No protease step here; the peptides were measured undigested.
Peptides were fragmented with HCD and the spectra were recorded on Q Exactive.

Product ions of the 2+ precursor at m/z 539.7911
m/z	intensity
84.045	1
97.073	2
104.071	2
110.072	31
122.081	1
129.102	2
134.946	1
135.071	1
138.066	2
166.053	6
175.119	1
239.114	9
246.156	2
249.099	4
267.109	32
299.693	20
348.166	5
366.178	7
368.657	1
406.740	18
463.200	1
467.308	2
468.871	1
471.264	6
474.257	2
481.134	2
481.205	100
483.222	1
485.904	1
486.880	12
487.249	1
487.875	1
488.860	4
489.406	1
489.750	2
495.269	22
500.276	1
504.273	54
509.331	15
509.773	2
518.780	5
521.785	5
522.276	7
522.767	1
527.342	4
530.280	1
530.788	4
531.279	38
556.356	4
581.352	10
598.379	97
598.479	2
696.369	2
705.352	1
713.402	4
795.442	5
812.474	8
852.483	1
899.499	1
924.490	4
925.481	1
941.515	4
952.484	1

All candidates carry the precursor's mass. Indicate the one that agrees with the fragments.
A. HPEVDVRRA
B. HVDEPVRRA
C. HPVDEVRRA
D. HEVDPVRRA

D, peptide HEVDPVRRA.

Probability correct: 0.99
Annotation:
immonium E-H2O: 84.045
immonium H: 110.072
a2: 239.114
y2: 246.156
b2-H2O: 249.099
b2: 267.109
y5++: 299.693
b3-H2O: 348.166
b3: 366.178
y7++: 406.740
y8++: 471.264
b4: 481.205
b8++: 495.269
PVRR internal: 509.331
p-H2O++: 530.788
p-NH3++: 531.279
y5-NH3: 581.352
y5: 598.379
y6: 713.402
y7-NH3: 795.442
y7: 812.474
y8-NH3: 924.490
y8: 941.515